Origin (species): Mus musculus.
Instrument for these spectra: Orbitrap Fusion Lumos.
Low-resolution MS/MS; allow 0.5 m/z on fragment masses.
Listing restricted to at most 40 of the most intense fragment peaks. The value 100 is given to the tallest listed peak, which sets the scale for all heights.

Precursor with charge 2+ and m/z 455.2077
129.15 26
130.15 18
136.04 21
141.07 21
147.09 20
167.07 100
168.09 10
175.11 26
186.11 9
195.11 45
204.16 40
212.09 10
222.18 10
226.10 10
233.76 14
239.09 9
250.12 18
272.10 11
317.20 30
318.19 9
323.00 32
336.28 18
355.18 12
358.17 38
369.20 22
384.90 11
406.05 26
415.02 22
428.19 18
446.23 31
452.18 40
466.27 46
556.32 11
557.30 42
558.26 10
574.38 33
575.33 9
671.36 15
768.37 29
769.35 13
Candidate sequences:
#1 T(ph)GPQELGK (prob. 99%)
Modified residues: phosphorylation on T1
Formula: C35H61N10O16P
Monoisotopic mass: 908.4005 Da
Error: +0.4 ppm
Intensity explained: 31%
Source protein: DNA repair protein XRCC1 (Xrcc1, Q60596)
Precursor neutral mass: 908.401 Da
Residues whose order the peaks leave open: T1-G2, Q4-E5
Fragment assignments: 557.30 (y5-NH3), 204.16 (y2), 574.38 (y5), 317.20 (y3), 129.15 (y1-H2O), 141.07 (b2-H3PO4), 147.09 (y1), 336.28 (y6++ or b3), 671.36 (y6), 556.32 (y5-H2O), 558.26 (y5-NH3 isotope), 575.33 (y5 isotope), 186.11 (y2-H2O), 239.09 (b2)